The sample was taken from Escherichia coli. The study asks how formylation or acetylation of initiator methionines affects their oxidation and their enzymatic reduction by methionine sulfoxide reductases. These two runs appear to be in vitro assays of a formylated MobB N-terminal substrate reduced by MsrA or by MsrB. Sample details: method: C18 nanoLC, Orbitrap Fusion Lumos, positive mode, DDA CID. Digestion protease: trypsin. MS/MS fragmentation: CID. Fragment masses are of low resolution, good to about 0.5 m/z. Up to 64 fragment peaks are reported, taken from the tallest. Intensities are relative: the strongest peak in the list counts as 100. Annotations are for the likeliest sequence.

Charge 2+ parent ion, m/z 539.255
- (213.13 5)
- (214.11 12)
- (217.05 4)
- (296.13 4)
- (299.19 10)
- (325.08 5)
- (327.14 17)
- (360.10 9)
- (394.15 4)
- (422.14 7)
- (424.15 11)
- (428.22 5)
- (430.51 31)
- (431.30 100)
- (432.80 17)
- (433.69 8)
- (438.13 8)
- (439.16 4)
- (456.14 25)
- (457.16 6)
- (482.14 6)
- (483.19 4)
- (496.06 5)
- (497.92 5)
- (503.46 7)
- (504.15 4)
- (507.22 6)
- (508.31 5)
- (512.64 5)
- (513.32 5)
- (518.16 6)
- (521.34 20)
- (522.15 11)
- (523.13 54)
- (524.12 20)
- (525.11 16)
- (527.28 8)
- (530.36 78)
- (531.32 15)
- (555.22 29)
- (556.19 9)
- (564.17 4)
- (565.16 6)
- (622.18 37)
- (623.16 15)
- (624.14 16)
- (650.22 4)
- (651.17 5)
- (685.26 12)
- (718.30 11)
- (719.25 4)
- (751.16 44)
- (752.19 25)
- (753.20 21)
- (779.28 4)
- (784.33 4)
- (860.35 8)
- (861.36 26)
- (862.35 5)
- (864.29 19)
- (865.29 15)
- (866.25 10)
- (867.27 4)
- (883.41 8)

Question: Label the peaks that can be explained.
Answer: 213.13 (y2), 360.10 (y3), 523.13 (y4), 622.18 (y5), 751.16 (y6), 864.29 (y7), 432.80 (y7^2), 482.14 (y8^2), 214.11 (b3), 327.14 (b4), 456.14 (b5), 555.22 (b6), 718.30 (b7), 438.13 (b5-H2O), 299.19 (a4), 428.22 (a5), 527.28 (a6), 530.36 (precursor-H2O^2), 457.16 (b5+i), 524.12 (y4+i), 556.19 (b6+i), 623.16 (y5+i), 719.25 (b7+i), 752.19 (y6+i)

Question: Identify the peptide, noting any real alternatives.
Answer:
1. GGVLEVYM[+15.9949]GH (confidence 99%)

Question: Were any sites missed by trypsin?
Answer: None were missed.

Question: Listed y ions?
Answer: y2, y3, y4, y5, y6, y7 and y8.